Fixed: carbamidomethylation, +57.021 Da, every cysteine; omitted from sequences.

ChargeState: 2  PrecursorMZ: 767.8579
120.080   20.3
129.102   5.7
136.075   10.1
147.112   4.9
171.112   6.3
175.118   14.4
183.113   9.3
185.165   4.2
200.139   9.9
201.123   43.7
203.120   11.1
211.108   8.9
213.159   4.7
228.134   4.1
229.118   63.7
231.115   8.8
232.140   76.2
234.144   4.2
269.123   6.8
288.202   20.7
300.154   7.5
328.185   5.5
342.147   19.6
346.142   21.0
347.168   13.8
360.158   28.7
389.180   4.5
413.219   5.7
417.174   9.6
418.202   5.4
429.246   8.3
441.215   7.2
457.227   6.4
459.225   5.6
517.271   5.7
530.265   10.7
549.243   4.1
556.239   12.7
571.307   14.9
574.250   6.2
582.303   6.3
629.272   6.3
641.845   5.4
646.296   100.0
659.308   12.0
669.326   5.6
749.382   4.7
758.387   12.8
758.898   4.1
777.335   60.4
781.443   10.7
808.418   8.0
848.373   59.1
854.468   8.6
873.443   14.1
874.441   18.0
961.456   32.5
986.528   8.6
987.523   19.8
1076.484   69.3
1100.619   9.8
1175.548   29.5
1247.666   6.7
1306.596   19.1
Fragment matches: {"y1": 175.118, "y2": 232.140, "y3": 347.168, "y4": 418.202, "y5": 549.243, "y6": 646.296, "y7": 777.335, "y8": 848.373, "y9": 961.456, "y10": 1076.484, "y11": 1175.548, "y12": 1306.596, "b2": 229.118, "b3": 360.158, "b4": 459.225, "b5": 574.250, "y6-NH3": 629.272, "b2-H2O": 211.108, "b3-H2O": 342.147, "b4-H2O": 441.215, "b5-H2O": 556.239, "b6-H2O": 669.326, "a2": 201.123, "internal-VM-CO": 203.120, "internal-VM": 231.115, "internal-DLA": 300.154, "internal-VDL": 328.185, "internal-MVD": 346.142, "internal-LAMP": 413.219}
Matches:
  EVMVDLAMPMADGR	high, 99%
Mods: none
Monoisotopic mass: 1533.6990 Da
Mass error: +1.5 ppm
Intensity explained: 70%
Taxon: Canis lupus
Order not fixed by the main ion series: E1-V2

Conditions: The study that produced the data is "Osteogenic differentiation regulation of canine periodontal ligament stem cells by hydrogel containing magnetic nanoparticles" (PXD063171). Derived from Canis lupus lupus. Proteins extracted in urea/TEAB with protease inhibitor (EasyPep kit), reduced with TCEP, alkylated with iodoacetamide, digested 3 h, cleaned up, dried and resuspended in 0.1% formic acid; analysed on a Q Exactive. The sample: material: periodontal ligament stem cells. The peptides result from digestion with trypsin. Acquisition instrument: Q Exactive.